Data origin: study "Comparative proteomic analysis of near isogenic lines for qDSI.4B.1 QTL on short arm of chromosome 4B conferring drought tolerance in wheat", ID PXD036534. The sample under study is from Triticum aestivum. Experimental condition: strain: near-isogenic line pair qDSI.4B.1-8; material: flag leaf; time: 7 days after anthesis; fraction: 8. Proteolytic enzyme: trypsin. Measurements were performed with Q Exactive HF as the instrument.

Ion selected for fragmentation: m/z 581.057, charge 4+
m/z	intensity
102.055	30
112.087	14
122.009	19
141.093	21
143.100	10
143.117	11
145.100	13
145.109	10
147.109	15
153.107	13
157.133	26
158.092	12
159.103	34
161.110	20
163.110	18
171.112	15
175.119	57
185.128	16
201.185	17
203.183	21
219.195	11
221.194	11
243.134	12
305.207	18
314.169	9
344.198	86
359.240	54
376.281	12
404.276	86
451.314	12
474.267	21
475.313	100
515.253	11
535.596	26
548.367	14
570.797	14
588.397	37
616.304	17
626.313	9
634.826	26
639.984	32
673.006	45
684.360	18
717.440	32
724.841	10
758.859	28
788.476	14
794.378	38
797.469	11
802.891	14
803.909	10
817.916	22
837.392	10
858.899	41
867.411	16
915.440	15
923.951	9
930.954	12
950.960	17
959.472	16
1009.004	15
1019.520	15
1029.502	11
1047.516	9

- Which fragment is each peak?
  - y1 +R, 175.119
- y3 +LA, 359.240
- y4 +D, 474.267
- y6++ +GR, 344.198
- y14++, 802.891
- y14+++, 535.596
- y15++ +E, 867.411
- y16++ +L, 923.951
- y16+++, 616.304
- y17++ +A, 959.472
- y17+++, 639.984
- b1 +(+304.21)-V, 404.276
- b2 +A, 475.313
- b3 +L, 588.397
- b4 +E, 717.440
- b5 +A, 788.476
- b12++, 817.916
- y1-NH3, 158.092
- y10-NH3++, 570.797
- y11-NH3++, 634.826
- y12-NH3++, 684.360
- y13-NH3++, 758.859
- y14-NH3++, 794.378
- y15-NH3++, 858.899
- y16-NH3++, 915.440
- y17-NH3++, 950.960
- a1, 376.281
- internal-AL-CO, 157.133
- internal-AL, 185.128
- internal-LE, 243.134
- internal-ALE, 314.169
- immonium E, 102.055
- immonium R-NH3, 112.087

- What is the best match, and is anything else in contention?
  1) (+304.21)-VALEAC(+45.99)VQARNEGRDLAR (99%)

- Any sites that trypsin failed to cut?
  It contains 2, located after R10 and R14.

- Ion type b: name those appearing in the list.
  b1, b2, b3, b4, b5 and b12.

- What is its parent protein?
  Ribulose bisphosphate carboxylase large chain (rbcL, P11383), residues 422 to 439 (not unique: other genes encoding it, 7).

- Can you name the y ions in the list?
  y1, y3, y4, y6, y14, y15, y16 and y17.